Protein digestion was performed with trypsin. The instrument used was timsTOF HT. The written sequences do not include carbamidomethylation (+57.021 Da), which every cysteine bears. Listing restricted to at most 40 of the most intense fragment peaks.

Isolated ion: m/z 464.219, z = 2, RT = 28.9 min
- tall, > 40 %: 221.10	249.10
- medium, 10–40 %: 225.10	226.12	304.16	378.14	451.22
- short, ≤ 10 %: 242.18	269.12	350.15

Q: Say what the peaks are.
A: {"304.16": "y2", "451.22": "y3", "249.10": "b2", "378.14": "b3", "221.10": "a2", "350.15": "a3"}

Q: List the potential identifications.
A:
#1 (-17.03)-QHEVFER, probable

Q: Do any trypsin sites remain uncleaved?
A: No missed sites.

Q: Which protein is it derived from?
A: Spectrin alpha, erythrocytic 1 (SPTA1, A0ABI7X200, Felis catus), residues 1243 to 1249.